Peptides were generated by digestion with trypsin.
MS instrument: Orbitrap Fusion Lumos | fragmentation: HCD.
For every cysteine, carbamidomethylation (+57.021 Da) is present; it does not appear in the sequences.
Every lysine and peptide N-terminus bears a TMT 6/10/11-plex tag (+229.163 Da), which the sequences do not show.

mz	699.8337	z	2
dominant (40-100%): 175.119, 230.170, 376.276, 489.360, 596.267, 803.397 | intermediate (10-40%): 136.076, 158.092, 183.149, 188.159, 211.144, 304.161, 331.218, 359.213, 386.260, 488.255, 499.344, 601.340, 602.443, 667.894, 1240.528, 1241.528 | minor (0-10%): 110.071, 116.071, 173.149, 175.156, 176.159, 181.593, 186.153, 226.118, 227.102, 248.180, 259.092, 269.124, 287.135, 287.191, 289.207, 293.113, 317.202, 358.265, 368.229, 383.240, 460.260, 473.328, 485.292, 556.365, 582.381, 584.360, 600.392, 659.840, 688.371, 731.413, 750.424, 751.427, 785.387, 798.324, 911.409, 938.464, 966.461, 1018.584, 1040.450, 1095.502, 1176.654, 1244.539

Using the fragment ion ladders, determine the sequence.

Precursor (2+) at m/z 699.8337: neutral mass 1397.653 Da.

We read the y series from the C-terminus, starting from water plus a proton (19.018):
y1 175.119: +156.101 = R
y2 304.161: +129.042 = E
y4 596.267: +292.106 = possibly E + Y
y6 798.324: +202.057 = possibly D + S
y7 911.409: +113.085 = L/I
y8 1040.450: +129.041 = E
Remaining mass between the last y ion and MH+: 358.21 = E with the terminal +229.16

b series (read from the N-terminus; start 1.007, a proton):
b1 359.213: +358.206 = E with the terminal +229.16
b2 488.255: +129.042 = E
b3 601.340: +113.085 = L/I
b4 688.371: +87.031 = S
b5 803.397: +115.026 = D
b6 966.461: +163.064 = Y
b7 1095.502: +129.041 = E
Remainder from the last b ion to MH+ minus water: 285.15 = possibly E + R, or V + W

Record: peptide EELSDYEER, matched; mass 1397.651 Da, calculated. The masses do not tell L from I, so that choice is not read from the ladders.

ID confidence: 0.99
Explained peaks: {"175.12": "y1 +R", "304.16": "y2 +E", "596.27": "y4 +YE", "798.32": "y6 +SD", "911.41": "y7 +L", "1040.45": "y8 +E", "359.21": "b1 +E", "488.26": "b2 +E", "601.34": "b3 +L", "688.37": "b4 +S", "803.40": "b5 +D", "966.46": "b6 +Y", "1095.50": "b7 +E", "158.09": "y1-NH3", "287.14": "y2-NH3", "785.39": "b5-H2O", "331.22": "a1", "460.26": "a2", "938.46": "a6", "136.08": "immonium Y", "230.17": "intact tag"}